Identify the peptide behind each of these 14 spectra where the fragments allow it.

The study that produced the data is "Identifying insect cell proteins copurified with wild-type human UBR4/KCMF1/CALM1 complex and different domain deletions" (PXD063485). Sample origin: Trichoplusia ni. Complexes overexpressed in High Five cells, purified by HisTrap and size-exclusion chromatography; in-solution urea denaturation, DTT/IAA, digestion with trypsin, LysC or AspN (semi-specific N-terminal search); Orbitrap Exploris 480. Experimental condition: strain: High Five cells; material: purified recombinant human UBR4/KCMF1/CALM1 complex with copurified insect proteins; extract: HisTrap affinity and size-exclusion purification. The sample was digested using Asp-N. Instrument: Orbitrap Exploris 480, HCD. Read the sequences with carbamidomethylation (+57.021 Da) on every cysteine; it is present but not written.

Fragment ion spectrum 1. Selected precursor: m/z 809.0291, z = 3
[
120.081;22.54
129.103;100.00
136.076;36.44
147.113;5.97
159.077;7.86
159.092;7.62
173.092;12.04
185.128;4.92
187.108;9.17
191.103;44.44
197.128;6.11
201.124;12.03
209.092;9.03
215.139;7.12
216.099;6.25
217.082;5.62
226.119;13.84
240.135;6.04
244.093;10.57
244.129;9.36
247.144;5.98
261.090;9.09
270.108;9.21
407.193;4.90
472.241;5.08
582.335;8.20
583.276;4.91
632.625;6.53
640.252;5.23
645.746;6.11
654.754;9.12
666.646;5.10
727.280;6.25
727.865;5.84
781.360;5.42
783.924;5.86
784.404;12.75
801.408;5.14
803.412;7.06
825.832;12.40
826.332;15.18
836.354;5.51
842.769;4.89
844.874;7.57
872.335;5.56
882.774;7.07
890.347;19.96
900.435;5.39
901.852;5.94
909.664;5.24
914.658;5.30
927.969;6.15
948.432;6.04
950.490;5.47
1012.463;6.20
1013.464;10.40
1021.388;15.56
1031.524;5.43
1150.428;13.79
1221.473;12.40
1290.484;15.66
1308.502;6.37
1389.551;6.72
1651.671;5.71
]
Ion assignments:
m/z 191.103: y2 +TA
m/z 640.252: b5
m/z 727.280: b6 +S
m/z 890.347: b7 +Y
m/z 1021.388: b8 +M
m/z 1150.428: b9 +E
m/z 1221.473: b10 +A
m/z 1308.502: b11 +S
m/z 654.754: b11++
m/z 825.832: b14++ +VNE
m/z 173.092: y2-H2O
m/z 872.335: b7-H2O
m/z 1290.484: b11-H2O
m/z 645.746: b11-H2O++
m/z 1389.551: b12-H2O
m/z 136.076: imm(Y)
m/z 826.332: b14++ isotope
Top hit: DNLHCSYMEASVNELGTEALTA
Confidence: good, 90%
Other candidates: -
Formula: C100H157N27O39S2 | Mass error: +3.3 ppm | Matched intensity: 36% | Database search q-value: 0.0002 | From protein: Rho GTPase-activating protein 190 isoform X1 (LOC113498072, A0A7E5VZJ4)

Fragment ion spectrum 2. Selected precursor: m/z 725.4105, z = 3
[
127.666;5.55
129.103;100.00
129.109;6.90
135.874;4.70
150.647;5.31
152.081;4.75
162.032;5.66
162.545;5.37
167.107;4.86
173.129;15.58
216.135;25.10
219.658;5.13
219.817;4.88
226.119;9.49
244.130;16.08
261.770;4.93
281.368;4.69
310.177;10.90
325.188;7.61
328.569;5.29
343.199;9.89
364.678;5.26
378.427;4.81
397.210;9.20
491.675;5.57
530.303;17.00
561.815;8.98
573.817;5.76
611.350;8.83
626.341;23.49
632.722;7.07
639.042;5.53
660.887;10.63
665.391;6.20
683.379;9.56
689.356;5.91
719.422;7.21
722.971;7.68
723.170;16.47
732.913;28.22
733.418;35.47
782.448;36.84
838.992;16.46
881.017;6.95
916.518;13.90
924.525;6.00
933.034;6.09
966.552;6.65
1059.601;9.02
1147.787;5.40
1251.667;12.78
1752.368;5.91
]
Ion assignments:
m/z 310.177: y2 +KY
m/z 397.210: y3 +S
m/z 916.518: y17++
m/z 611.350: y17+++
m/z 244.130: b2 +DK
m/z 343.199: b3 +V
m/z 683.379: b13++
m/z 732.913: b14++ +V
m/z 782.448: b15++ +V
m/z 838.992: b16++ +I
m/z 933.034: b18++ +TS
m/z 226.119: b2-H2O
m/z 325.188: b3-H2O
m/z 924.525: b18-NH3++
m/z 216.135: a2
m/z 733.418: b14++ isotope
Top hit: DKVGAKPGREVDLVVITSKY
Confidence: good, 90%
Other candidates: -
Formula: C97H164N26O30 | Mass error: -0.5 ppm | Matched intensity: 40% | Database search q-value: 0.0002 | From protein: Protein 4.1 homolog isoform X1 (LOC113494423, A0A7E5VJS5)

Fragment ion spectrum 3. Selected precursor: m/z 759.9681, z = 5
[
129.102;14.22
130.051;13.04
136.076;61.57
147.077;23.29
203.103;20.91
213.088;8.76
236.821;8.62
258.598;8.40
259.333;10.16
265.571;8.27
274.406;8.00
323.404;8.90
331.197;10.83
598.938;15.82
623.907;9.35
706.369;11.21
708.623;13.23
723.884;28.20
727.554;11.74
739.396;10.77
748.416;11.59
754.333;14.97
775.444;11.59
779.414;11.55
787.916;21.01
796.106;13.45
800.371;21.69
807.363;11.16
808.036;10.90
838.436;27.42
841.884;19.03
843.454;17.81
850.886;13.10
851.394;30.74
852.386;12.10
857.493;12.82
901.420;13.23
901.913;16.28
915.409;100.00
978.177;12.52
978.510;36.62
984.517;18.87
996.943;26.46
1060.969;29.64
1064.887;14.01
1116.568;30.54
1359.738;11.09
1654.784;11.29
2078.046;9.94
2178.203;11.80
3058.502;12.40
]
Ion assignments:
m/z 203.103: y2 +PS
m/z 331.197: y3 +K
m/z 857.493: y8
m/z 1359.738: y13
m/z 723.884: y14++ +S
m/z 787.916: y15++ +Q
m/z 838.436: y16++ +T
m/z 800.371: b14++
m/z 850.886: b15++ +T
m/z 915.409: b16++ +E
m/z 996.943: b17++ +Y
m/z 1060.969: b18++ +Q
m/z 2078.046: y19-H2O
m/z 841.884: b15-H2O++
m/z 136.076: imm(Y)
Top hit: DTSRSFMRPSEFASTEYQTQSSTNVTNANVKKPS
Confidence: good, 90%
Other candidates: -
Formula: C159H251N47O59S | Mass error: +6.2 ppm | Matched intensity: 45% | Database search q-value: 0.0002 | From protein: Talin-1 isoform X1 (LOC113499982, A0A7E5W6Y1)

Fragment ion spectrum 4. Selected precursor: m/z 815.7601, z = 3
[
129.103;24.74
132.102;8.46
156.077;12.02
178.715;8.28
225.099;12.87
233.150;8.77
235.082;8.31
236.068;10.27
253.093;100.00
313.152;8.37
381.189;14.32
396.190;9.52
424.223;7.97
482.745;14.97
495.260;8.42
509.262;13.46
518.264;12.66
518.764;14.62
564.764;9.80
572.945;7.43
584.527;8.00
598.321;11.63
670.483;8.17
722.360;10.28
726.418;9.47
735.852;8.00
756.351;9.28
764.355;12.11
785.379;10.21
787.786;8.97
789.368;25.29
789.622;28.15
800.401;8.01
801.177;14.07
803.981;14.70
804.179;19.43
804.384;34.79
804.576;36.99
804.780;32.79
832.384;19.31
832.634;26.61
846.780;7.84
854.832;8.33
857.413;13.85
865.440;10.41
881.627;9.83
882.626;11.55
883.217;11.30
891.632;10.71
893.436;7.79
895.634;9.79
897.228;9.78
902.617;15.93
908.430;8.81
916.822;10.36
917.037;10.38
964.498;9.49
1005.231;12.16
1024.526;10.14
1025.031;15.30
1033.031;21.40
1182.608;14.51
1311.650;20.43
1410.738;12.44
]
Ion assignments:
m/z 132.102: y1 +L
m/z 233.150: y2 +T
m/z 598.321: y5 +HVE
m/z 726.418: y6 +K
m/z 1182.608: y10
m/z 1311.650: y11 +E
m/z 1410.738: y12 +V
m/z 1033.031: y19++
m/z 253.093: b2 +DH
m/z 381.189: b3 +K
m/z 893.436: b8
m/z 964.498: b9 +A
m/z 482.745: b9++
m/z 518.264: b10++ +A
m/z 1024.526: y19-NH3++
m/z 235.082: b2-H2O
m/z 509.262: b10-H2O++
m/z 225.099: a2
m/z 313.152: int PTN
m/z 518.764: b10++ isotope
m/z 1025.031: y19-NH3++ isotope
Top hit: DHKPTNTVAAVEVENNKHVETL
Confidence: good, 90%
Other candidates: -
Formula: C104H169N31O37 | Mass error: +11.8 ppm | Matched intensity: 37% | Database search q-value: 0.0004

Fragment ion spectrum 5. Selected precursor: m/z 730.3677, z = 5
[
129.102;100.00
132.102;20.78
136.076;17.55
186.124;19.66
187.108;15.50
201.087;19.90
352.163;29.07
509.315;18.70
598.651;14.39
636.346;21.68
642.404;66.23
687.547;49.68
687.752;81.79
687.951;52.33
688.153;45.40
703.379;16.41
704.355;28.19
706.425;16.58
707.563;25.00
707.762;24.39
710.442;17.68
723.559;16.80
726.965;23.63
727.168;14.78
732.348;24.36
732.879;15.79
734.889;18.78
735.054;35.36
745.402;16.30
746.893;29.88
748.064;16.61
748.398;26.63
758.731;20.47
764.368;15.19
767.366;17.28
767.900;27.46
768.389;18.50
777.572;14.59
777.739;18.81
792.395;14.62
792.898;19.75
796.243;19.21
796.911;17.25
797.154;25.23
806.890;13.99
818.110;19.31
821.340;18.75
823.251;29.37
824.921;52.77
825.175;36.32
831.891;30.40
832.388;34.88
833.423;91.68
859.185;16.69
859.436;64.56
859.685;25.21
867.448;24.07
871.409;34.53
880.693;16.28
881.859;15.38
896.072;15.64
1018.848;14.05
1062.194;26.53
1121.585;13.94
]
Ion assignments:
m/z 132.102: y1 +L
m/z 703.379: y12++
m/z 767.900: y13++ +E
m/z 833.423: y14++ +M
m/z 598.651: y15+++ +K
m/z 636.346: y16+++ +L
m/z 1018.848: y25+++
m/z 687.547: y28^5 +HLE
m/z 352.163: b3 +DVH
m/z 806.890: b13++
m/z 871.409: b14++ +E
m/z 187.108: a2
m/z 726.965: parent-NH3^5
m/z 136.076: imm(Y)
m/z 687.752: y28^5 isotope
m/z 687.951: y28^5 2nd isotope
m/z 688.153: y28^5 3rd isotope
m/z 727.168: parent-NH3^5 isotope
Top hit: DVHLEEAQIREYEELKMEASRQAARYLQEL
Confidence: good, 90%
Other candidates: -
Formula: C157H251N45O53S | Mass error: -0.8 ppm | Matched intensity: 33% | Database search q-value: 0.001 | From protein: Structural maintenance of chromosomes protein (LOC113502179, A0A7E5WFC3)

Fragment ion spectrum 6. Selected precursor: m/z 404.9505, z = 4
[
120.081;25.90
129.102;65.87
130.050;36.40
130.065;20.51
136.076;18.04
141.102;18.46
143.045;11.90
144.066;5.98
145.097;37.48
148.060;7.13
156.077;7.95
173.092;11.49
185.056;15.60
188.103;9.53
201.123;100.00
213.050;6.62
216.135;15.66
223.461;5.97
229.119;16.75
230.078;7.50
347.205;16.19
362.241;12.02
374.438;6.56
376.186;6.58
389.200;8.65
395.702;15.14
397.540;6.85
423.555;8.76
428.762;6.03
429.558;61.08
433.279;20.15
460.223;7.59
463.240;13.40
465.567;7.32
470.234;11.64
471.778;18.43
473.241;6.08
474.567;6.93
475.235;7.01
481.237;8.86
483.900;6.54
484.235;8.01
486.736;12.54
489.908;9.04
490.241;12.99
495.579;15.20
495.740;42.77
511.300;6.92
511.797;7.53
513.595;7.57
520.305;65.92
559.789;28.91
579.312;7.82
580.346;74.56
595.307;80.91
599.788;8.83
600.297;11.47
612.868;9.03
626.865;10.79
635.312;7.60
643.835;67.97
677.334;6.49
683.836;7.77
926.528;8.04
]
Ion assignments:
m/z 148.060: y1 +E
m/z 395.702: y6++
m/z 460.223: y7++ +E
m/z 495.740: y8++ +A
m/z 559.789: y9++ +K
m/z 595.307: y10++ +A
m/z 643.835: y11++ +P
m/z 429.558: y11+++
m/z 463.240: y12+++ +T
m/z 230.078: b2 +DN
m/z 130.050: y1-H2O
m/z 486.736: y8-H2O++
m/z 213.050: b2-NH3
Top hit: DNTPAKAERRSWGE
Confidence: firm, 99%
Other candidates: -
Formula: C67H105N23O24 | Mass error: +1.6 ppm | Matched intensity: 32% | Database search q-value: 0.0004

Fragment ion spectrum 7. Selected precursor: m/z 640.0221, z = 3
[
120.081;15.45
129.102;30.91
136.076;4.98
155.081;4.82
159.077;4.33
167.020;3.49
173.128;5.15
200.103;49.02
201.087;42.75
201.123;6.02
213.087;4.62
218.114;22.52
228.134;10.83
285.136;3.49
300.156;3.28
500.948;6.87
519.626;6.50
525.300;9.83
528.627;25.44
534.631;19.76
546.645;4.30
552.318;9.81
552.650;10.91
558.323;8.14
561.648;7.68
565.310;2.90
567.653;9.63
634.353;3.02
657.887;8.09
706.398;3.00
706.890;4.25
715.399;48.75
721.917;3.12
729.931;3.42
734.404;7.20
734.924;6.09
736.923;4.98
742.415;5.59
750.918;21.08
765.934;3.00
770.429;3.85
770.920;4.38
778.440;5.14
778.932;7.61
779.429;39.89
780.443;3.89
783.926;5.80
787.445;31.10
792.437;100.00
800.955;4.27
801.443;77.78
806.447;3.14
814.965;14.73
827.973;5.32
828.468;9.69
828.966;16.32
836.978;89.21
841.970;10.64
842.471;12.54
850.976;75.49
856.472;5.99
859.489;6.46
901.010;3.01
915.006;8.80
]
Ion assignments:
m/z 218.114: y2 +QA
m/z 657.887: b11++
m/z 715.399: b12++ +D
m/z 750.918: b13++ +A
m/z 801.443: b14++ +T
m/z 850.976: b15++ +V
m/z 915.006: b16++ +Q
m/z 200.103: y2-H2O
m/z 201.087: y2-NH3
m/z 300.156: y3-NH3
m/z 706.398: b12-H2O++
m/z 706.890: b12-NH3++
m/z 792.437: b14-H2O++
m/z 841.970: b15-H2O++
m/z 842.471: b15-NH3++
m/z 159.077: a2
m/z 634.353: parent-NH3+++
m/z 173.128: int TV-CO
m/z 201.123: int TV
m/z 228.134: int VQ
m/z 120.081: imm(F)
Top hit: DAKRLIGRKFEDATVQA
Confidence: good, 90%
Other candidates: -
Formula: C83H140N26O26 | Mass error: +0.7 ppm | Matched intensity: 53% | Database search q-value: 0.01

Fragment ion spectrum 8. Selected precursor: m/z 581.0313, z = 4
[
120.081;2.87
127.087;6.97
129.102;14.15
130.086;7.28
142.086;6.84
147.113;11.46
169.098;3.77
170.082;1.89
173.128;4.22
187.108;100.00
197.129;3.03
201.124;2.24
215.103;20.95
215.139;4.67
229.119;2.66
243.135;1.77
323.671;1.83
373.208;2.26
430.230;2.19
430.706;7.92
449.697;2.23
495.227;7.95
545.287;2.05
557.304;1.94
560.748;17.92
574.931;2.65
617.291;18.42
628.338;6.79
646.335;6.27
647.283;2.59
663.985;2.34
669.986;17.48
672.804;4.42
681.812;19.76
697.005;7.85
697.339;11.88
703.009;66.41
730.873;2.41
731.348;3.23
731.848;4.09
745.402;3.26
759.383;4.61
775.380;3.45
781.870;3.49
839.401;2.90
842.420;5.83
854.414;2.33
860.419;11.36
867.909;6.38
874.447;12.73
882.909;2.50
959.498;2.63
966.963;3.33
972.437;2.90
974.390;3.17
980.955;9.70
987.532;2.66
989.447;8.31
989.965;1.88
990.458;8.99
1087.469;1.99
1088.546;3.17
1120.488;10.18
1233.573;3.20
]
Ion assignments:
m/z 147.113: y1 +K
m/z 373.208: y3 +PE
m/z 187.108: y3++
m/z 430.230: y4 +G
m/z 647.283: y6 +GC
m/z 430.706: y8++ +GR
m/z 989.447: y9 +E
m/z 495.227: y9++
m/z 1120.488: y10 +M
m/z 560.748: y10++
m/z 1233.573: y11 +I
m/z 617.291: y11++
m/z 681.812: y12++ +E
m/z 781.870: y14++ +TV
m/z 882.909: y16++ +AM
m/z 669.986: y18+++ +SR
m/z 703.009: y19+++ +V
m/z 215.103: b2 +DV
m/z 557.304: b5 +VSR
m/z 628.338: b6 +A
m/z 759.383: b7 +M
m/z 959.498: b9 +TV
m/z 1088.546: b10 +E
m/z 129.102: y1-H2O
m/z 130.086: y1-NH3
m/z 672.804: y12-H2O++
m/z 842.420: b8-H2O
m/z 173.128: int TV-CO
m/z 201.124: int TV
m/z 215.139: int EI-CO
m/z 229.119: int VE
m/z 243.135: int EI
m/z 990.458: y9 isotope
Top hit: DVVSRAMTVEIMEGRGCGPEK
Confidence: firm, 99%
Other candidates: -
Formula: C94H161N29O33S3 | Mass error: -0.5 ppm | Matched intensity: 74% | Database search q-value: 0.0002

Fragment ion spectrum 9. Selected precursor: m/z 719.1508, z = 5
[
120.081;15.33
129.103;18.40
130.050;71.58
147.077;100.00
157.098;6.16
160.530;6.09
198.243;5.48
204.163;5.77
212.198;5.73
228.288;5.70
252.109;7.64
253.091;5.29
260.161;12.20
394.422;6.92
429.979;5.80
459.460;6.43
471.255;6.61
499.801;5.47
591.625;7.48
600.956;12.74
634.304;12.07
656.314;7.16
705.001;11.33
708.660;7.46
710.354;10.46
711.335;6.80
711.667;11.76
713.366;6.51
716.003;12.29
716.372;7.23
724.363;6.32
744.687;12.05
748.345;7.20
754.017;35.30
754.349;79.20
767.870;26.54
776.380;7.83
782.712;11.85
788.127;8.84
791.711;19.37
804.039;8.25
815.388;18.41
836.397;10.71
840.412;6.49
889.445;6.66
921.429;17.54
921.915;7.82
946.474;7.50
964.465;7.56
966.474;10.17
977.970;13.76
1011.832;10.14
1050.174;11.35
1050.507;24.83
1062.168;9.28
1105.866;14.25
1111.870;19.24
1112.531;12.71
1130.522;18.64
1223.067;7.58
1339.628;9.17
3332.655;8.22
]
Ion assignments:
m/z 147.077: y1 +Q
m/z 260.161: y2 +I
m/z 253.091: b2 +DH
m/z 710.354: b12++
m/z 767.870: b13++ +D
m/z 836.397: b14++ +H
m/z 634.304: b16+++ +QT
m/z 1130.522: b19++ +TEE
m/z 754.017: b19+++
m/z 791.711: b20+++ +I
m/z 815.388: b21+++ +A
m/z 1339.628: b23++ +FS
m/z 1011.832: b27+++
m/z 1050.174: b28+++ +D
m/z 130.050: y1-NH3
m/z 252.109: int HN
m/z 120.081: imm(F)
m/z 754.349: b19+++ isotope
m/z 1050.507: b28+++ isotope
Top hit: DHNHALRARAYNDHQTTEEIAFSKGGLDPSIQ
Confidence: good, 90%
Other candidates: -
Formula: C153H235N49O52 | Mass error: -2.1 ppm | Matched intensity: 56% | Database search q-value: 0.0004 | From protein: Rho guanine nucleotide exchange factor 1-like isoform X1 (LOC113497288, A0A7E5VW62)

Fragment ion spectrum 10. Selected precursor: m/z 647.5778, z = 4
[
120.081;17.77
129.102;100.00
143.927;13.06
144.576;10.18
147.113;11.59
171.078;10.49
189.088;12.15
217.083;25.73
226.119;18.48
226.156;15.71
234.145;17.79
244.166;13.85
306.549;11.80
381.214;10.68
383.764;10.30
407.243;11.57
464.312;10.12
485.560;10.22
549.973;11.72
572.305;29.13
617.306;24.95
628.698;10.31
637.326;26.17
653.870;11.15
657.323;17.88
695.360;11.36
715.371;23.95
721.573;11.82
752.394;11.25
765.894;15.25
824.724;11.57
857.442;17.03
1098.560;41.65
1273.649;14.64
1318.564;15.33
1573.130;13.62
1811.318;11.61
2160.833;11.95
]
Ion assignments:
m/z 147.113: y1 +K
m/z 234.145: y2 +S
m/z 381.214: y3 +F
m/z 657.323: y5 +FE
m/z 857.442: y7 +SI
m/z 1273.649: y11
m/z 637.326: y11++
m/z 715.371: y13++ +GV
m/z 765.894: y14++ +T
m/z 217.083: b2 +DT
m/z 572.305: b5 +KLN
m/z 129.102: y1-H2O
m/z 752.394: y6-H2O
m/z 189.088: a2
m/z 120.081: imm(F)
Top hit: DTKLNIGNSNTGVSSNKSIFEFSK
Confidence: good, 90%
Other candidates: -
Formula: C111H179N31O40 | Mass error: -4.0 ppm | Matched intensity: 52% | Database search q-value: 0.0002 | From protein: E3 SUMO-protein ligase RanBP2-like (LOC113492734, A0A7E5VD10)

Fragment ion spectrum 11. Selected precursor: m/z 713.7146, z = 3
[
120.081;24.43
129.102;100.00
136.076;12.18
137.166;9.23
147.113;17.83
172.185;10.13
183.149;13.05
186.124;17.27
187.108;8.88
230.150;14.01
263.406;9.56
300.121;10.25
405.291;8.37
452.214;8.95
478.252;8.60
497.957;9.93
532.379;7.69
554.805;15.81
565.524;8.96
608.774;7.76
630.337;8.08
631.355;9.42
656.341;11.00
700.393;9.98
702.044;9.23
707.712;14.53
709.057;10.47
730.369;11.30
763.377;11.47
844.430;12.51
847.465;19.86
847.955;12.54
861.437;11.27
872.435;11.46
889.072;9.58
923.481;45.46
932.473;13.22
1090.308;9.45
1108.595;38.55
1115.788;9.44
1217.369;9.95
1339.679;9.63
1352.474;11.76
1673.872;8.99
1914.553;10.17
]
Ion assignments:
m/z 147.113: y1 +K
m/z 923.481: y9
m/z 1108.595: y11 +GK
m/z 554.805: y11++
m/z 847.465: y18++
m/z 861.437: b9
m/z 932.473: b10 +A
m/z 129.102: y1-H2O
m/z 631.355: y13-NH3++
m/z 300.121: b3-H2O
m/z 707.712: parent-H2O+++
m/z 120.081: imm(F)
Top hit: DTTKSVASAAVGKGTELFGTAK
Confidence: good, 90%
Other candidates: -
Formula: C92H155N25O33 | Mass error: +0.0 ppm | Matched intensity: 48% | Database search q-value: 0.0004 | From protein: Perilipin-4-like isoform X1 (LOC113502218, A0A7E5WFK9)

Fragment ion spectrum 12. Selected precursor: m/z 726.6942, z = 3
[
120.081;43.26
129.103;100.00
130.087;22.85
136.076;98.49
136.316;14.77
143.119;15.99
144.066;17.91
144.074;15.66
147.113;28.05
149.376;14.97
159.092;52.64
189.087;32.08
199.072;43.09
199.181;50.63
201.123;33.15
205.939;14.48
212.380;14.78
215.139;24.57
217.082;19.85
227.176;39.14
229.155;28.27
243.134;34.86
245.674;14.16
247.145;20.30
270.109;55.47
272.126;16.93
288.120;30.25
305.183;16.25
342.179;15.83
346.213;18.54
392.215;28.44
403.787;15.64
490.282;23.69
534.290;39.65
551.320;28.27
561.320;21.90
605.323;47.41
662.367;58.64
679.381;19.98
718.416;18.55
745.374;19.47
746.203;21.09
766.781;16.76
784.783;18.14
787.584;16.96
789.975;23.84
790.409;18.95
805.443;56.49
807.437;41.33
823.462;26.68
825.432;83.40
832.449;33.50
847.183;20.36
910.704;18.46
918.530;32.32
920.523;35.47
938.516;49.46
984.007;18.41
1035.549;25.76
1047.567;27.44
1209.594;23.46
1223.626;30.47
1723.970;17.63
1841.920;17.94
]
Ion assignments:
m/z 147.113: y1 +K
m/z 305.183: y3 +AS
m/z 392.215: y4 +S
m/z 534.290: y6 +AA
m/z 605.323: y7 +A
m/z 718.416: y8 +L
m/z 805.443: y9 +S
m/z 918.530: y10 +L
m/z 1047.567: y11 +E
m/z 217.082: b2 +DT
m/z 288.120: b3 +A
m/z 745.374: b8
m/z 129.103: y1-H2O
m/z 130.087: y1-NH3
m/z 199.072: b2-H2O
m/z 270.109: b3-H2O
m/z 189.087: a2
m/z 272.126: int AAE
m/z 159.092: imm(W)
Top hit: DTAITTAAEAWELSLAAASASK
Confidence: good, 90%
Other candidates: -
Formula: C94H152N24O35 | Mass error: -11.2 ppm | Matched intensity: 35% | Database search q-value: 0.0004

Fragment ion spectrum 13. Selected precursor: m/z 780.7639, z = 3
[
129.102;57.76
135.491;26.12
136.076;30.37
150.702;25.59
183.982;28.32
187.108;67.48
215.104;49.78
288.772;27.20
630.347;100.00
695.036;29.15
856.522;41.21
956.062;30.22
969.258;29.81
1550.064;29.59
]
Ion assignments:
m/z 630.347: y6
m/z 856.522: y8 +LI
m/z 956.062: y17++
m/z 215.104: b2 +DV
m/z 129.102: y1-H2O
m/z 187.108: a2
Top hit: DVTNSELREVVNKLIPDSIAK
Confidence: tentative, 60%
Other candidates: -

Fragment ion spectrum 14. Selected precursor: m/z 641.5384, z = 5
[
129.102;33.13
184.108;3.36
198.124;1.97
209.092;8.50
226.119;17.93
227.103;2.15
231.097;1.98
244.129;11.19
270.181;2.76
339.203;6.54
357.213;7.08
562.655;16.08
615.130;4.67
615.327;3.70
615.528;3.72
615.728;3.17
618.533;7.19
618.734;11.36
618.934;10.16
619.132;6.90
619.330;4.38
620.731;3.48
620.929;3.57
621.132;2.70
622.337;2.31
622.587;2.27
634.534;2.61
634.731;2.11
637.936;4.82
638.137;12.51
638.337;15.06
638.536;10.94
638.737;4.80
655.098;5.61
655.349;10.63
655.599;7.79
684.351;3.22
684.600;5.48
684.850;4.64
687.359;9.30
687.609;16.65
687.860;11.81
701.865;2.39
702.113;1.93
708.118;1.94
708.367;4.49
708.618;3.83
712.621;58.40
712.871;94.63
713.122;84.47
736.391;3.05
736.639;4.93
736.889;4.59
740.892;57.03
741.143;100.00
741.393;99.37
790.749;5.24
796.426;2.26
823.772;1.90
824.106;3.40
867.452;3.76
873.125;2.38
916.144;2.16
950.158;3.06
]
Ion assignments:
m/z 562.655: y15+++
m/z 796.426: y21+++
m/z 873.125: y23+++ +MV
m/z 916.144: y24+++ +E
m/z 618.533: y27^5 +KLT
m/z 244.129: b2 +DK
m/z 357.213: b3 +L
m/z 226.119: b2-H2O
m/z 227.103: b2-NH3
m/z 339.203: b3-H2O
m/z 637.936: parent-H2O^5
m/z 638.137: parent-NH3^5
m/z 618.734: y27^5 isotope
m/z 618.934: y27^5 2nd isotope
m/z 619.132: y27^5 3rd isotope
m/z 638.337: parent-NH3^5 isotope
m/z 638.536: parent-NH3^5 2nd isotope
m/z 638.737: parent-NH3^5 3rd isotope
Top hit: DKLTEMVSNQSRELRSLRGAVTSPREMI
Confidence: tentative, 60%
Other candidates: -